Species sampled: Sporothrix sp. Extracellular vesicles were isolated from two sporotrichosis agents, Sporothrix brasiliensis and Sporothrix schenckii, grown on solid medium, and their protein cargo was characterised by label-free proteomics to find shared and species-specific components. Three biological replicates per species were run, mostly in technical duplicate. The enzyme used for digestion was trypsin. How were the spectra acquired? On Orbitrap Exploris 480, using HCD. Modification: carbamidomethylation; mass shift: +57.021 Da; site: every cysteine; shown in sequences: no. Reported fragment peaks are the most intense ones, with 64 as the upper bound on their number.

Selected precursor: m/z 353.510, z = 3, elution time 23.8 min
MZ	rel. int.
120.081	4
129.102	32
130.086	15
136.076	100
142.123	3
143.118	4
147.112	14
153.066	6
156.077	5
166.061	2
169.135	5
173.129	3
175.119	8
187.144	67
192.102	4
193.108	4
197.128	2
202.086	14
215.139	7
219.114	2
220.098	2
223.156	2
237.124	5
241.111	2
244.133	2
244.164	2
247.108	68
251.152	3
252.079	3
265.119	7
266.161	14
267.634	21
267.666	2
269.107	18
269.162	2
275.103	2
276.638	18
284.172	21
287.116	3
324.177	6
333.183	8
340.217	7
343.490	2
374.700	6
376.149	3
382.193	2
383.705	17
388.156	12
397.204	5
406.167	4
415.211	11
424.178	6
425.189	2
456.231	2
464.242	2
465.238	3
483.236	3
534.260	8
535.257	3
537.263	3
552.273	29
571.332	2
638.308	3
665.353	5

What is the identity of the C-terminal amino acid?
Lysine (K)

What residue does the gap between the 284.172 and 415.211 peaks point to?
A gap of 131.039 fits methionine (M), residue mass 131.040.

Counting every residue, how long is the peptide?
Peptide length = 8 residues.

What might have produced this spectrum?
#1 EYTIHMHK (prob. 99%)

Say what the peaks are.
147.112 y1 +K
284.172 y2 +H
415.211 y3 +M
552.273 y4 +H
276.638 y4^2
665.353 y5 +I
333.183 y5^2
383.705 y6^2 +T
465.238 y7^2 +Y
129.102 y1-H2O
130.086 y1-NH3
266.161 y2-H2O
397.204 y3-H2O
534.260 y4-H2O
374.700 y6-H2O^2
456.231 y7-H2O^2
275.103 b2-H2O
376.149 b3-H2O
265.119 a2
382.193 internal IHM
406.167 internal HMH
483.236 internal TIHM
136.076 imm(Y)

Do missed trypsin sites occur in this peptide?
The peptide contains none.

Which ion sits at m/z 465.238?
m/z 465.238 = y7^2; the last 7 residues (YTIHMHK), charge 2+.